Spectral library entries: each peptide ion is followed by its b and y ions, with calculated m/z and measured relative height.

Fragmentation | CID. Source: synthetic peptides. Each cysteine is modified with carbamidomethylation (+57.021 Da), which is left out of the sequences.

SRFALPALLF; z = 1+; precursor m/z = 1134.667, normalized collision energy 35
peak_mz=391.209; rel=4.0; annotation=b3
peak_mz=462.246; rel=15.0; annotation=b4
peak_mz=463.292; rel=1.0; annotation=y4
peak_mz=560.344; rel=36.0; annotation=y5
peak_mz=575.330; rel=37.0; annotation=b5
peak_mz=672.383; rel=3.0; annotation=b6
peak_mz=673.428; rel=5.0; annotation=y6
peak_mz=743.420; rel=17.0; annotation=b7
peak_mz=744.465; rel=2.0; annotation=y7
peak_mz=856.504; rel=51.0; annotation=b8
peak_mz=969.588; rel=100.0; annotation=b9
peak_mz=1047.635; rel=5.0; annotation=y9

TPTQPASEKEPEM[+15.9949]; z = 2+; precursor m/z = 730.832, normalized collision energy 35
peak_mz=300.155; rel=2.0; annotation=b3
peak_mz=392.149; rel=14.0; annotation=y3
peak_mz=428.214; rel=21.0; annotation=b4
peak_mz=468.703; rel=2.0; annotation=y8^2
peak_mz=470.740; rel=2.0; annotation=b9^2
peak_mz=517.229; rel=13.0; annotation=y9^2
peak_mz=521.191; rel=2.0; annotation=y4
peak_mz=581.258; rel=3.0; annotation=y10^2
peak_mz=583.788; rel=1.0; annotation=b11^2
peak_mz=596.304; rel=3.0; annotation=b6
peak_mz=631.782; rel=12.0; annotation=y11^2
peak_mz=648.309; rel=10.0; annotation=b12^2
peak_mz=649.286; rel=7.0; annotation=y5
peak_mz=680.308; rel=11.0; annotation=y12^2
peak_mz=683.336; rel=6.0; annotation=b7
peak_mz=778.329; rel=8.0; annotation=y6
peak_mz=812.378; rel=2.0; annotation=b8
peak_mz=865.361; rel=6.0; annotation=y7
peak_mz=936.398; rel=3.0; annotation=y8
peak_mz=940.473; rel=4.0; annotation=b9
peak_mz=1033.451; rel=100.0; annotation=y9
peak_mz=1069.516; rel=17.0; annotation=b10
peak_mz=1161.509; rel=3.0; annotation=y10
peak_mz=1262.557; rel=3.0; annotation=y11
peak_mz=1295.611; rel=2.0; annotation=b12

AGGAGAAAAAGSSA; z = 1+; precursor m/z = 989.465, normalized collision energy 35
peak_mz=385.183; rel=4.2; annotation=b6
peak_mz=456.220; rel=7.0; annotation=b7
peak_mz=463.215; rel=4.2; annotation=y6
peak_mz=527.257; rel=36.6; annotation=b8
peak_mz=534.252; rel=16.9; annotation=y7
peak_mz=598.294; rel=62.0; annotation=b9
peak_mz=605.289; rel=11.3; annotation=y8
peak_mz=669.331; rel=90.1; annotation=b10
peak_mz=676.326; rel=8.5; annotation=y9
peak_mz=726.353; rel=60.5; annotation=b11
peak_mz=813.385; rel=85.9; annotation=b12
peak_mz=861.406; rel=12.7; annotation=y12
peak_mz=900.417; rel=100.0; annotation=b13
peak_mz=918.428; rel=2.8; annotation=y13

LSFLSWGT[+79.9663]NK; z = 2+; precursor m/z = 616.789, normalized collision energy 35
peak_mz=201.123; rel=9.0; annotation=b2
peak_mz=261.156; rel=16.0; annotation=y2
peak_mz=343.139; rel=4.0; annotation=y5^2
peak_mz=348.192; rel=28.0; annotation=b3
peak_mz=386.655; rel=8.0; annotation=y6^2
peak_mz=442.170; rel=19.0; annotation=y3
peak_mz=443.197; rel=19.0; annotation=y7^2
peak_mz=461.276; rel=29.0; annotation=b4
peak_mz=499.191; rel=37.0; annotation=y4
peak_mz=516.731; rel=56.0; annotation=y8^2
peak_mz=548.308; rel=24.0; annotation=b5
peak_mz=560.247; rel=31.0; annotation=y9^2
peak_mz=685.271; rel=33.0; annotation=y5
peak_mz=734.387; rel=21.0; annotation=b6
peak_mz=772.303; rel=100.0; annotation=y6
peak_mz=791.409; rel=7.0; annotation=b7
peak_mz=885.387; rel=24.0; annotation=y7
peak_mz=972.423; rel=8.0; annotation=b8
peak_mz=1032.455; rel=30.0; annotation=y8
peak_mz=1086.466; rel=10.0; annotation=b9
peak_mz=1119.487; rel=7.0; annotation=y9

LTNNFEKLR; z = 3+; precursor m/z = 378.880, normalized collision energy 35
peak_mz=215.139; rel=8.0; annotation=b2
peak_mz=288.203; rel=1.0; annotation=y2
peak_mz=346.708; rel=3.0; annotation=y5^2
peak_mz=403.730; rel=3.0; annotation=y6^2
peak_mz=416.298; rel=2.0; annotation=y3
peak_mz=460.751; rel=58.0; annotation=y7^2
peak_mz=511.275; rel=100.0; annotation=y8^2
peak_mz=545.341; rel=2.0; annotation=y4

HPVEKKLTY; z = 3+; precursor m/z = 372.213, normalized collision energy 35
peak_mz=182.081; rel=26.0; annotation=y1
peak_mz=235.119; rel=11.0; annotation=b2
peak_mz=283.129; rel=6.0; annotation=y2
peak_mz=326.705; rel=35.0; annotation=y5^2
peak_mz=334.187; rel=6.0; annotation=b3
peak_mz=360.214; rel=16.0; annotation=b6^2
peak_mz=416.756; rel=10.0; annotation=b7^2
peak_mz=440.761; rel=5.0; annotation=y7^2
peak_mz=463.230; rel=17.0; annotation=b4
peak_mz=467.279; rel=41.0; annotation=b8^2
peak_mz=489.287; rel=100.0; annotation=y8^2
peak_mz=524.308; rel=8.0; annotation=y4
peak_mz=652.403; rel=3.0; annotation=y5
peak_mz=781.445; rel=3.0; annotation=y6

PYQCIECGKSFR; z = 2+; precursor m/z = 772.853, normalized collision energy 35
peak_mz=261.123; rel=11.5; annotation=b2
peak_mz=322.187; rel=8.0; annotation=y2
peak_mz=389.182; rel=43.7; annotation=b3
peak_mz=409.219; rel=40.2; annotation=y3
peak_mz=442.208; rel=1.1; annotation=y7^2
peak_mz=498.750; rel=1.1; annotation=y8^2
peak_mz=537.314; rel=8.0; annotation=y4
peak_mz=549.213; rel=18.4; annotation=b4
peak_mz=578.766; rel=5.7; annotation=y9^2
peak_mz=594.336; rel=32.2; annotation=y5
peak_mz=642.795; rel=54.0; annotation=y10^2
peak_mz=662.297; rel=11.5; annotation=b5
peak_mz=685.797; rel=2.3; annotation=b11^2
peak_mz=724.326; rel=62.1; annotation=y11^2
peak_mz=754.366; rel=80.5; annotation=y6
peak_mz=791.339; rel=10.3; annotation=b6
peak_mz=883.409; rel=100.0; annotation=y7
peak_mz=951.370; rel=6.9; annotation=b7
peak_mz=996.493; rel=49.4; annotation=y8
peak_mz=1008.391; rel=3.4; annotation=b8
peak_mz=1136.486; rel=21.8; annotation=b9
peak_mz=1156.524; rel=89.6; annotation=y9
peak_mz=1223.518; rel=4.6; annotation=b10
peak_mz=1284.582; rel=26.4; annotation=y10
peak_mz=1370.587; rel=8.0; annotation=b11
peak_mz=1447.646; rel=3.4; annotation=y11

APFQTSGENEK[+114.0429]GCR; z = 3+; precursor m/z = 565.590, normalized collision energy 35
peak_mz=169.097; rel=2.6; annotation=b2
peak_mz=175.119; rel=2.6; annotation=y1
peak_mz=316.166; rel=6.6; annotation=b3
peak_mz=317.658; rel=10.5; annotation=y4^2
peak_mz=335.150; rel=9.2; annotation=y2
peak_mz=382.179; rel=7.9; annotation=y5^2
peak_mz=392.171; rel=100.0; annotation=y3
peak_mz=439.201; rel=26.3; annotation=y6^2
peak_mz=444.224; rel=13.2; annotation=b4
peak_mz=503.722; rel=36.9; annotation=y7^2
peak_mz=532.233; rel=7.9; annotation=y8^2
peak_mz=545.272; rel=9.2; annotation=b5
peak_mz=575.749; rel=7.9; annotation=y9^2
peak_mz=626.273; rel=38.2; annotation=y10^2
peak_mz=632.304; rel=3.9; annotation=b6
peak_mz=634.309; rel=32.9; annotation=y4
peak_mz=652.299; rel=7.9; annotation=b11^2
peak_mz=689.325; rel=3.9; annotation=b7
peak_mz=690.302; rel=14.5; annotation=y11^2
peak_mz=760.825; rel=2.6; annotation=b13^2
peak_mz=763.352; rel=50.0; annotation=y5
peak_mz=812.363; rel=7.9; annotation=y13^2
peak_mz=818.368; rel=14.5; annotation=b8
peak_mz=877.394; rel=3.9; annotation=y6
peak_mz=932.411; rel=10.5; annotation=b9
peak_mz=1061.453; rel=6.6; annotation=b10

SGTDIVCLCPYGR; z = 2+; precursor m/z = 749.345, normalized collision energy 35
peak_mz=232.140; rel=4.0; annotation=y2
peak_mz=246.108; rel=1.0; annotation=b3
peak_mz=361.135; rel=8.0; annotation=b4
peak_mz=395.204; rel=2.0; annotation=y3
peak_mz=474.219; rel=20.0; annotation=b5
peak_mz=492.257; rel=81.0; annotation=y4
peak_mz=569.281; rel=2.0; annotation=y9^2
peak_mz=573.288; rel=29.0; annotation=b6
peak_mz=626.794; rel=2.0; annotation=y10^2
peak_mz=652.287; rel=84.0; annotation=y5
peak_mz=677.318; rel=3.0; annotation=y11^2
peak_mz=705.829; rel=3.0; annotation=y12^2
peak_mz=733.319; rel=11.0; annotation=b7
peak_mz=765.371; rel=28.0; annotation=y6
peak_mz=846.403; rel=33.0; annotation=b8
peak_mz=925.402; rel=100.0; annotation=y7
peak_mz=1006.433; rel=39.0; annotation=b9
peak_mz=1024.470; rel=82.0; annotation=y8
peak_mz=1103.486; rel=1.0; annotation=b10
peak_mz=1137.554; rel=11.0; annotation=y9
peak_mz=1252.581; rel=3.0; annotation=y10
peak_mz=1266.549; rel=10.0; annotation=b11
peak_mz=1323.571; rel=4.0; annotation=b12

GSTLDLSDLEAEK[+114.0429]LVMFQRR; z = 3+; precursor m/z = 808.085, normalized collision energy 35
peak_mz=246.108; rel=1.0; annotation=b3
peak_mz=303.677; rel=2.0; annotation=y4^2
peak_mz=331.220; rel=5.0; annotation=y2
peak_mz=359.193; rel=5.0; annotation=b4
peak_mz=369.197; rel=2.0; annotation=y5^2
peak_mz=418.732; rel=2.0; annotation=y6^2
peak_mz=474.219; rel=5.0; annotation=b5
peak_mz=475.274; rel=2.0; annotation=y7^2
peak_mz=587.304; rel=9.0; annotation=b6
peak_mz=596.343; rel=5.0; annotation=y8^2
peak_mz=606.347; rel=3.0; annotation=y4
peak_mz=660.864; rel=4.0; annotation=y9^2
peak_mz=674.336; rel=6.0; annotation=b7
peak_mz=696.382; rel=13.0; annotation=y10^2
peak_mz=737.388; rel=1.0; annotation=y5
peak_mz=760.904; rel=70.0; annotation=y11^2
peak_mz=789.362; rel=30.0; annotation=b8
peak_mz=793.899; rel=6.0; annotation=b14^2
peak_mz=817.446; rel=15.0; annotation=y12^2
peak_mz=836.456; rel=1.0; annotation=y6
peak_mz=843.433; rel=2.0; annotation=b15^2
peak_mz=874.959; rel=35.0; annotation=y13^2
peak_mz=902.447; rel=4.0; annotation=b9
peak_mz=918.475; rel=100.0; annotation=y14^2
peak_mz=949.540; rel=3.0; annotation=y7
peak_mz=975.017; rel=62.0; annotation=y15^2
peak_mz=1031.489; rel=4.0; annotation=b10
peak_mz=1032.531; rel=87.0; annotation=y16^2
peak_mz=1046.517; rel=3.0; annotation=b18^2
peak_mz=1089.073; rel=31.0; annotation=y17^2
peak_mz=1102.526; rel=4.0; annotation=b11
peak_mz=1124.568; rel=2.0; annotation=b19^2
peak_mz=1139.597; rel=14.0; annotation=y18^2
peak_mz=1231.569; rel=2.0; annotation=b12

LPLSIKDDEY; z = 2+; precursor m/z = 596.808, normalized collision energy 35
peak_mz=182.081; rel=5.0; annotation=y1
peak_mz=211.144; rel=10.0; annotation=b2
peak_mz=324.228; rel=6.0; annotation=b3
peak_mz=411.260; rel=5.0; annotation=b4
peak_mz=441.750; rel=3.0; annotation=b8^2
peak_mz=491.740; rel=6.0; annotation=y8^2
peak_mz=506.271; rel=17.0; annotation=b9^2
peak_mz=524.344; rel=6.0; annotation=b5
peak_mz=540.266; rel=100.0; annotation=y9^2
peak_mz=652.439; rel=2.0; annotation=b6
peak_mz=669.273; rel=14.0; annotation=y5
peak_mz=767.466; rel=2.0; annotation=b7
peak_mz=782.357; rel=13.0; annotation=y6
peak_mz=869.389; rel=34.0; annotation=y7
peak_mz=882.493; rel=7.0; annotation=b8
peak_mz=982.473; rel=27.0; annotation=y8
peak_mz=1011.536; rel=19.0; annotation=b9
peak_mz=1079.526; rel=7.0; annotation=y9

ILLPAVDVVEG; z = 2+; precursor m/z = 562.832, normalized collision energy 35
peak_mz=205.082; rel=8.0; annotation=y2
peak_mz=227.175; rel=8.0; annotation=b2
peak_mz=304.150; rel=6.0; annotation=y3
peak_mz=340.259; rel=15.0; annotation=b3
peak_mz=403.219; rel=5.0; annotation=y4
peak_mz=437.312; rel=3.0; annotation=b4
peak_mz=508.349; rel=6.0; annotation=b5
peak_mz=518.246; rel=94.0; annotation=y5
peak_mz=607.418; rel=100.0; annotation=b6
peak_mz=617.314; rel=6.0; annotation=y6
peak_mz=722.445; rel=6.0; annotation=b7
peak_mz=785.404; rel=36.0; annotation=y8
peak_mz=821.513; rel=8.0; annotation=b8
peak_mz=898.488; rel=3.0; annotation=y9
peak_mz=920.582; rel=36.0; annotation=b9
peak_mz=1011.572; rel=5.0; annotation=y10

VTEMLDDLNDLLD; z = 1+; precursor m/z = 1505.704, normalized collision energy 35
peak_mz=475.240; rel=5.0; annotation=y4
peak_mz=574.291; rel=4.0; annotation=b5
peak_mz=689.317; rel=2.0; annotation=b6
peak_mz=702.367; rel=7.0; annotation=y6
peak_mz=804.344; rel=5.0; annotation=b7
peak_mz=817.394; rel=5.0; annotation=y7
peak_mz=917.428; rel=16.0; annotation=b8
peak_mz=932.421; rel=2.0; annotation=y8
peak_mz=1031.471; rel=9.0; annotation=b9
peak_mz=1045.505; rel=7.0; annotation=y9
peak_mz=1146.498; rel=38.0; annotation=b10
peak_mz=1176.545; rel=6.0; annotation=y10
peak_mz=1259.582; rel=68.0; annotation=b11
peak_mz=1305.588; rel=7.0; annotation=y11
peak_mz=1372.667; rel=100.0; annotation=b12